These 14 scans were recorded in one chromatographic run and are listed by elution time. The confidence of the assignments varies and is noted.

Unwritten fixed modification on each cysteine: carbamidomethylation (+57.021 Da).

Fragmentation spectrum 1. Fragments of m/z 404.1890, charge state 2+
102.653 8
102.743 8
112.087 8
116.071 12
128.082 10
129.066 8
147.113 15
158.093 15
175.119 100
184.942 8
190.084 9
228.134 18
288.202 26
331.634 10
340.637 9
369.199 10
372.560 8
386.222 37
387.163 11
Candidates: no peptide assigned

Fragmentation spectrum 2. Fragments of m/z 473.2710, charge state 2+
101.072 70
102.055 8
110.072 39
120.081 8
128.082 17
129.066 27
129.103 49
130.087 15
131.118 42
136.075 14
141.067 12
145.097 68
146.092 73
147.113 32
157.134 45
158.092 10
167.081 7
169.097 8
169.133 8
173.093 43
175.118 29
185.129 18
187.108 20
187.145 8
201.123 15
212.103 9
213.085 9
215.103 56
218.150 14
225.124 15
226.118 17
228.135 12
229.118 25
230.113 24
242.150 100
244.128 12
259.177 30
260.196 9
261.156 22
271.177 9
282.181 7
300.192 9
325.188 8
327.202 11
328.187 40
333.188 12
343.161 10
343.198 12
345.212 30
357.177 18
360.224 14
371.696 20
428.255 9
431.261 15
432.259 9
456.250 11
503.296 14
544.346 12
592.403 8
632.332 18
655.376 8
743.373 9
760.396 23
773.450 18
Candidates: {"TATQLAVNK": "95%"}
PTMs: none
Order not fixed by the main ion series: T1-A2, T3-Q4
Fragment annotation:
147.11	y1
261.16	y2
360.22	y3
431.26	y4
544.35	y5
773.45	y7
173.09	b2
129.10	y1-H2O
130.09	y1-NH3
244.13	y2-NH3
343.20	y3-NH3
655.38	y6-NH3
145.10	a2
101.07	imm Q

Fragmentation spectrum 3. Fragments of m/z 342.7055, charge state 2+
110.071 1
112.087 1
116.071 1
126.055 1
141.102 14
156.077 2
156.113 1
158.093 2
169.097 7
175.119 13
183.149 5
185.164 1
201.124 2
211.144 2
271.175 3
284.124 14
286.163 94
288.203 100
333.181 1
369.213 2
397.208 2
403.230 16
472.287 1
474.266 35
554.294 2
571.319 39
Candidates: unassigned

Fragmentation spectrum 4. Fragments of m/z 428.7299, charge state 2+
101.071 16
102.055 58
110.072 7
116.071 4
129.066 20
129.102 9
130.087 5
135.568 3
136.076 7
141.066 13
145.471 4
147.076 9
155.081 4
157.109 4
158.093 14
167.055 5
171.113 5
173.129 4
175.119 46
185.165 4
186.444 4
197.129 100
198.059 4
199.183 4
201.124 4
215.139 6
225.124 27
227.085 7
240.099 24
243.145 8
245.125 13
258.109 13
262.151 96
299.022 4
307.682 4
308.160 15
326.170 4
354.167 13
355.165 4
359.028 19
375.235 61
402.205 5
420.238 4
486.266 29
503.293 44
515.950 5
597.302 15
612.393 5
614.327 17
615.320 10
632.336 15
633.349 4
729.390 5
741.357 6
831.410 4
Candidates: {"(pyro)-QLEQSIR": "30%", "(pyro)-QLEQSLR": "30%"}
Fragment annotation, taking the likeliest candidate:
175.12	y1
375.24	y3
503.29	y4
632.34	y5
225.12	b2
354.17	b3
157.11	y1-H2O
158.09	y1-NH3
486.27	y4-NH3
243.15	y4-H2O^2
614.33	y5-H2O
308.16	y5-NH3^2
197.13	a2
326.17	a3
173.13	int(SI-CO)
201.12	int(SI)
240.10	int(EQ-H2O)
258.11	int(EQ)
101.07	imm Q
102.06	imm E

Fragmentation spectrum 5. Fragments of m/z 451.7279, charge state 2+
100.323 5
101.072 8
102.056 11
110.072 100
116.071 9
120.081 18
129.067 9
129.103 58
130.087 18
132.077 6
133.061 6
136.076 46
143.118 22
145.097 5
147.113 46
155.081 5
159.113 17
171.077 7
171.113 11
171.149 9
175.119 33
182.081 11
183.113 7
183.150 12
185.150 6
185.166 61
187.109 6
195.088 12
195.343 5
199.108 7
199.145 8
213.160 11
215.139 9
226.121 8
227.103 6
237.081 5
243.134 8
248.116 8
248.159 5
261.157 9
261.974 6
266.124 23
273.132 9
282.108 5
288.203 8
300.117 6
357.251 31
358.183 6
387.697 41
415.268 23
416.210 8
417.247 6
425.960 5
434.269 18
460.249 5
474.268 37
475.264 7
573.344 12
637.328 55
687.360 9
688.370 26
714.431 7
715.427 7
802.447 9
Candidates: unknown

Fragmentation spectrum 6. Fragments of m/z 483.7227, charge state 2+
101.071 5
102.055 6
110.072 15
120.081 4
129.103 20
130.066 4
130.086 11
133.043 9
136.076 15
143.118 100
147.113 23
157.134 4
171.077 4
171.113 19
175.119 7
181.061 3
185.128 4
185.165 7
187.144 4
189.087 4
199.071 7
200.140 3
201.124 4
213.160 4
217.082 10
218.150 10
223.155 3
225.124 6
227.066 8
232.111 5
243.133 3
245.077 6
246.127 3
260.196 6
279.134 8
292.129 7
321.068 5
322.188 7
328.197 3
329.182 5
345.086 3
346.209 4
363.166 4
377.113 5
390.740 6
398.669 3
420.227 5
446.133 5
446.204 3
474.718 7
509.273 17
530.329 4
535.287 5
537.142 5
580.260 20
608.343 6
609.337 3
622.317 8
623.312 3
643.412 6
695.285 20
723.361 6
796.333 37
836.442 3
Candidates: {"GLTDCCLK": "95%"}
PTMs: only the fixed ones
Order not fixed by the main ion series: G1-L2
Fragment annotation:
147.11	y1
260.20	y2
420.23	y3
580.26	y4
695.29	y5
796.33	y6
398.67	y6^2
171.11	b2
129.10	y1-H2O
130.09	y1-NH3
446.20	y7-H2O^2
143.12	a2
474.72	p-H2O^2
189.09	int(TD-CO)
199.07	int(TD-H2O)
217.08	int(TD)
321.07	int(CC)
377.11	int(TDC)
537.14	int(TDCC)
133.04	imm C(cam)

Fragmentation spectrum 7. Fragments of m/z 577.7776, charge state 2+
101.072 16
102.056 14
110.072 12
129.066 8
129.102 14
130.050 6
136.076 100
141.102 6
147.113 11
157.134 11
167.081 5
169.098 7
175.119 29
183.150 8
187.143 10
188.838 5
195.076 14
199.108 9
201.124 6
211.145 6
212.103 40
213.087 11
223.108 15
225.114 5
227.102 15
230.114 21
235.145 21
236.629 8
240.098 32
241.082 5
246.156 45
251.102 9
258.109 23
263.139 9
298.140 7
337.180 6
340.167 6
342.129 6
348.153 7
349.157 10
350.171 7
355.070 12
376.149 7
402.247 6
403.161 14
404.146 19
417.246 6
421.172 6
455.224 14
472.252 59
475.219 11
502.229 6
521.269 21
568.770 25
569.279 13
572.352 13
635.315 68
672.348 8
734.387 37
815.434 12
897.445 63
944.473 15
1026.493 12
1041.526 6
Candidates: {"QEYVYPEAR": "99%"}
PTMs: none
Order not fixed by the main ion series: P6-E7
Fragment annotation:
175.12	y1
246.16	y2
472.25	y4
236.63	y4^2
635.32	y5
734.39	y6
897.45	y7
1026.49	y8
258.11	b2
421.17	b3
455.22	y4-NH3
240.10	b2-H2O
241.08	b2-NH3
403.16	b3-H2O
404.15	b3-NH3
502.23	b4-H2O
101.07	a1
230.11	a2
568.77	p-H2O^2
199.11	int(PE-CO)
227.10	int(PE)
235.15	int(YV-CO)
263.14	int(YV)
298.14	int(PEA)
102.06	imm E
136.08	imm Y

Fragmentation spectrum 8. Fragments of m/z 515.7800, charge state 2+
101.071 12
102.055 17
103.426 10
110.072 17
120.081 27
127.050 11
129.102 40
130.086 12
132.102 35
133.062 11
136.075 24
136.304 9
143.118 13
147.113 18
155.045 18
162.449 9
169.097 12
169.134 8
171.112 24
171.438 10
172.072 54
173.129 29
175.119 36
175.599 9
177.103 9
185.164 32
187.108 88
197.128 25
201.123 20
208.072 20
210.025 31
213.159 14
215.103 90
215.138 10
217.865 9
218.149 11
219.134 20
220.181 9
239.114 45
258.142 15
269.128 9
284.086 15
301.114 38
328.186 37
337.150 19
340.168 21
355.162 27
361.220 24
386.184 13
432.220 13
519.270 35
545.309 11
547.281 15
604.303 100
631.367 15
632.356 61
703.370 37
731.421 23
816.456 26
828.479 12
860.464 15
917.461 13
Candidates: {"DVLVGADSVR": "90%"}
PTMs: none
Order not fixed by the main ion series: D1-V2, A6-D7, S8-V9
Fragment annotation:
175.12	y1
361.22	y3
547.28	y5
604.30	y6
703.37	y7
816.46	y8
215.10	b2
328.19	b3
187.11	a2

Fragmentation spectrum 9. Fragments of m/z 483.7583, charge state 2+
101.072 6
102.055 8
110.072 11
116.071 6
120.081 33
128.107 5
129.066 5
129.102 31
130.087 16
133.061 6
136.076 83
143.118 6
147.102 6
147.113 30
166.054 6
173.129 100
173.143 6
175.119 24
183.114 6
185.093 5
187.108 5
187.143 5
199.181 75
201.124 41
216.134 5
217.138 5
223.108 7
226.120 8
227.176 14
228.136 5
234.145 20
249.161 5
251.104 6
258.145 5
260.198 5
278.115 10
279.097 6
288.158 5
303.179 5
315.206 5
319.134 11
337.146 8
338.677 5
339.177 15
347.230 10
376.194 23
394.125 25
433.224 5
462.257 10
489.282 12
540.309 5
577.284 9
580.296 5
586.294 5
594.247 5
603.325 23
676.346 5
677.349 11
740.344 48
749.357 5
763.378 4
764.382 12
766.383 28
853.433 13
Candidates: no reliable match

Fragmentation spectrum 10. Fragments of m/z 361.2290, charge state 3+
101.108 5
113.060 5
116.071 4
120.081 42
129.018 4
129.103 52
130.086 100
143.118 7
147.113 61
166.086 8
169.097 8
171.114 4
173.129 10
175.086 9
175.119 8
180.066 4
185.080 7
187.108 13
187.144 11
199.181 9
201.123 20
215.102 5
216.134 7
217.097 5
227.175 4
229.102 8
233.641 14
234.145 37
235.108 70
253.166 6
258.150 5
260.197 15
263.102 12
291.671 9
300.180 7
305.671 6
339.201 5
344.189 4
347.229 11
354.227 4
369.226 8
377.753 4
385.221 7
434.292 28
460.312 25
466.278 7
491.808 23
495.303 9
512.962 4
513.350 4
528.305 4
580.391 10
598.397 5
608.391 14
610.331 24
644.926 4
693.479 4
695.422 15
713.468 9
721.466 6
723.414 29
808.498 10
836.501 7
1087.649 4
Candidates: {"VDIRPQLLK": "98%"}
PTMs: none
Order not fixed by the main ion series: P5-Q6
Fragment annotation:
147.11	y1
260.20	y2
187.14	y3^2
598.40	y5
377.75	y6^2
434.29	y7^2
491.81	y8^2
215.10	b2
129.10	y1-H2O
130.09	y1-NH3
466.28	b4-H2O
233.64	b4-H2O^2
187.11	a2
339.20	int(PQL)
385.22	int(DIR)
495.30	int(IRPQ)
101.11	imm K

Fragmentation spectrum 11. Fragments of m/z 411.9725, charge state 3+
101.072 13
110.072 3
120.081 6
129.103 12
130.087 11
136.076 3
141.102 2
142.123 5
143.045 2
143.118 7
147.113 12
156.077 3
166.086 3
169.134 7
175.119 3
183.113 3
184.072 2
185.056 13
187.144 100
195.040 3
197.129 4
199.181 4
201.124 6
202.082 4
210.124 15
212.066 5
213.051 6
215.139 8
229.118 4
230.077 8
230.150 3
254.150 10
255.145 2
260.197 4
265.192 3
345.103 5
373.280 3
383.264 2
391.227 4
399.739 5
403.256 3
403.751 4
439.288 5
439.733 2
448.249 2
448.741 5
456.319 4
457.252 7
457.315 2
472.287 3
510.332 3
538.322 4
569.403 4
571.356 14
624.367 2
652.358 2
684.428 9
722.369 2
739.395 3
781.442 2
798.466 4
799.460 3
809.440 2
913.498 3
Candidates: no reliable match

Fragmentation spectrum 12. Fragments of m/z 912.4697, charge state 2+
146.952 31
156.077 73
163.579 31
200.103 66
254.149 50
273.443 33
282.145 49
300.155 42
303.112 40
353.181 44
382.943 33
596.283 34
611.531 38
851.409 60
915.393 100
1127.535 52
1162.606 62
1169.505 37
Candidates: none found

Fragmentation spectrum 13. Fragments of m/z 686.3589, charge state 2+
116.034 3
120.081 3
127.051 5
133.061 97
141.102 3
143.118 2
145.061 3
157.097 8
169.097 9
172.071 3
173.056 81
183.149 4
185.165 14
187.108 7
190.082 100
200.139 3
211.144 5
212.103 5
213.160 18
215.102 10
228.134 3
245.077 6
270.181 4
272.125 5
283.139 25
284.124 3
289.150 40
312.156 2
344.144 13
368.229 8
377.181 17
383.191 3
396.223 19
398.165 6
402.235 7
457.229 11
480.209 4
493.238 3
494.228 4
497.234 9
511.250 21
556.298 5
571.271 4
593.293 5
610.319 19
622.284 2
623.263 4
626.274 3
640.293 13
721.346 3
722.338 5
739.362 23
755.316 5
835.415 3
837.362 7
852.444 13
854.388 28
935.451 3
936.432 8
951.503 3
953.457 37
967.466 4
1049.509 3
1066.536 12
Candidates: none found

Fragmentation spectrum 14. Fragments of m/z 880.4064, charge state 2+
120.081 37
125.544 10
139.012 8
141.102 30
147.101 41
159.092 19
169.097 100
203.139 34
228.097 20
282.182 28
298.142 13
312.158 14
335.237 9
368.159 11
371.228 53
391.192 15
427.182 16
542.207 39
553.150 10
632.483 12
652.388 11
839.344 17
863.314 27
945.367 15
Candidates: no confident match

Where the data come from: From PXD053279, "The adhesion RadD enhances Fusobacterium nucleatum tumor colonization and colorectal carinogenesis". The sample analysed here came from Homo sapiens. Surface biotinylated F. nucleatum membrane proteins were bound to streptavidin agarose and incubated with HCT116 membrane proteins. Eluates were reduced, alkylated and trypsin digested, then analysed on a Q Exactive HF. Recorded for this sample: strain: HCT116 (prey membrane proteins); material: streptavidin pull-down eluate; genotype: radD deletion F. nucleatum bait; treatment: bait: biotinylated F. nucleatum membrane proteins. Digestion of the proteins employed trypsin. Spectra were acquired by HCD fragmentation; the instrument was Q Exactive HF.